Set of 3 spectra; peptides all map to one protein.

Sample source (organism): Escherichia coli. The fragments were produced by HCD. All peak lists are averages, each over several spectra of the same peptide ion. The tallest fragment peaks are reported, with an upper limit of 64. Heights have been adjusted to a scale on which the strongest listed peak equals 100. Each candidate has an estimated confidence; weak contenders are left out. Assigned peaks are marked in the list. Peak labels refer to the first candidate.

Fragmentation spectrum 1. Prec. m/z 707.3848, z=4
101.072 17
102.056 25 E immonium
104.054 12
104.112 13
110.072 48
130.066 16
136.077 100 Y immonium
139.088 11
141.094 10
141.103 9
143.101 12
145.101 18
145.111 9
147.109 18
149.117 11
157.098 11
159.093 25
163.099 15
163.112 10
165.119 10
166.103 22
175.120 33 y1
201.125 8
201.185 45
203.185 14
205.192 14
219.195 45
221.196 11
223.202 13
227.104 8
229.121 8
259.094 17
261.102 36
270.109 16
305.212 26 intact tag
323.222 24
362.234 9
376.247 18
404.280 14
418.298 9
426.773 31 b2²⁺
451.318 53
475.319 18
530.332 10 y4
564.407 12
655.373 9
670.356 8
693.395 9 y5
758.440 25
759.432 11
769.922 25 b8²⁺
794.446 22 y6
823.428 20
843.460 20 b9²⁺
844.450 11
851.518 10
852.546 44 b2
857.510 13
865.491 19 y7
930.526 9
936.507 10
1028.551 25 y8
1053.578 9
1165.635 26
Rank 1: [+304.2054]-K[+304.2054]DPPFDTEFIYATYILER [very high, 99%]

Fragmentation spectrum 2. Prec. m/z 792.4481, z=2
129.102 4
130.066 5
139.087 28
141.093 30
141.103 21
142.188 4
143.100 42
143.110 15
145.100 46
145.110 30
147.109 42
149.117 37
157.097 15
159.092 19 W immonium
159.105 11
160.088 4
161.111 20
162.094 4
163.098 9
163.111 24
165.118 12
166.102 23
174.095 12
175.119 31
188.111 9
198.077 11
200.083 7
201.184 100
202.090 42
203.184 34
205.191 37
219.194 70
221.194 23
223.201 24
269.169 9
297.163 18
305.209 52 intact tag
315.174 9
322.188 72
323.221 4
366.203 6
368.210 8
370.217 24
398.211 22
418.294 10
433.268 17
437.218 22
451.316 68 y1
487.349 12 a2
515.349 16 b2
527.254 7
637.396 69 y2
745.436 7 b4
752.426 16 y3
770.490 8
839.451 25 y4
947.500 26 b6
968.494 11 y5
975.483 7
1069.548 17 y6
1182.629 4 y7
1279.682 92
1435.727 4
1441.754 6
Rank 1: [+304.2054]-PLTESDWK[+304.2054] [very high, 99%]

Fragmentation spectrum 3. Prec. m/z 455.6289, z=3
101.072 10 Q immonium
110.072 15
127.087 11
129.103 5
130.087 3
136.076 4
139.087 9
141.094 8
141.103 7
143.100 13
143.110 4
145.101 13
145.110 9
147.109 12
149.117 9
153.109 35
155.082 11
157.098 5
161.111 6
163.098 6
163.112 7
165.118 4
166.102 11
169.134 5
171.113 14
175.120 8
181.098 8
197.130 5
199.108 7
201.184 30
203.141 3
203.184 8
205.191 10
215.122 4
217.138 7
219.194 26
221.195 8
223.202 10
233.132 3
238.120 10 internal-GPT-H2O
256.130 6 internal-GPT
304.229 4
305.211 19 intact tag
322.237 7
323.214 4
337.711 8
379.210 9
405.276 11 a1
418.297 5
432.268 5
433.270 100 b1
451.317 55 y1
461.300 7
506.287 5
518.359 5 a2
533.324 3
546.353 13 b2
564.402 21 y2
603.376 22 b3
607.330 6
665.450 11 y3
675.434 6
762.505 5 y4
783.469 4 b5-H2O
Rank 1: [+304.2054]-QIGPTLK[+304.2054] [very high, 99%]

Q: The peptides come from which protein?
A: Glutathione synthetase (gshB, P04425).

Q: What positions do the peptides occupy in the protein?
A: KDPPFDTEFIYATYILER (87-104), PLTESDWK (246-253), QIGPTLK (257-263).

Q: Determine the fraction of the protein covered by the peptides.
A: Covered: 33 of 316 residues = 10%.